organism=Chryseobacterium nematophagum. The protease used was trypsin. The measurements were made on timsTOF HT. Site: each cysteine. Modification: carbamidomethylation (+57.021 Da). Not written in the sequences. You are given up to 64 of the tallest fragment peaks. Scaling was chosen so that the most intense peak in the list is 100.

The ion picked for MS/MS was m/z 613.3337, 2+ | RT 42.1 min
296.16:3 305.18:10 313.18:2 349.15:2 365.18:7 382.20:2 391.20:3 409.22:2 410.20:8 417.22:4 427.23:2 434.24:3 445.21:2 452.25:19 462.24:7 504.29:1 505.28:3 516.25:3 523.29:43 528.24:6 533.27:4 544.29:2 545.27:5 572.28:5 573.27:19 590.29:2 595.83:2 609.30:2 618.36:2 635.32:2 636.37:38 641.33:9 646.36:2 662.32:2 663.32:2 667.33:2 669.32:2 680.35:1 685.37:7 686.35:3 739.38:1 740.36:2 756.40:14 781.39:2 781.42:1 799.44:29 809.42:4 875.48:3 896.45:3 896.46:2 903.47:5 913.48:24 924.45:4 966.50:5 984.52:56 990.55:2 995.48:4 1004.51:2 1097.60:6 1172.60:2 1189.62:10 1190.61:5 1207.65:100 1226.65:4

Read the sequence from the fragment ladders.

With m/z 613.3337 and charge 2+, the precursor has a neutral mass of 1224.653 Da.

Series: y; read from: C-terminus; start: water plus a proton (19.018):
y 305.18: +286.16 = residues not identified by this step
y 452.25: +147.07 = F
y 523.29: +71.04 = A
y 636.37: +113.08 = L/I
y 799.44: +163.07 = Y
y 913.48: +114.04 = N
y 984.52: +71.04 = A
y 1097.60: +113.08 = L/I
Mass difference, last y ion to MH+: 128.06 = Q

b ions read from the N-terminal end; the starting point is a proton (1.007):
b 427.23: +426.22 = residues not identified by this step
b 590.29: +163.06 = Y

These steps get as far as QLANYLAF[gap 286.16], leaving the gaps open. L stands for leucine or isoleucine, which have the same mass.

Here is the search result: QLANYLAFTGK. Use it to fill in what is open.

286.16 Da is TGK, whose residues add up to 286.164.
Whole peptide: calculated 1224.650 Da, measured 1224.653.

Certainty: 99%
Peaks accounted for: y3 = 305.18, y4 = 452.25, y5 = 523.29, y6 = 636.37, y7 = 799.44, y8 = 913.48, y9 = 984.52, y10 = 1097.60, b4 = 427.23, b5 = 590.29, y4-H2O = 434.24, y5-H2O = 505.28, y6-H2O = 618.36, y7-H2O = 781.42, y8-NH3 = 896.45, y9-H2O = 966.50, b3-NH3 = 296.16, b4-H2O = 409.22, b4-NH3 = 410.20, b5-H2O = 572.28, b5-NH3 = 573.27, b6-H2O = 685.37, b6-NH3 = 686.35, b7-H2O = 756.40, b8-H2O = 903.47, b9-H2O = 1004.51, internal-NYL = 391.20, internal-LANY = 462.24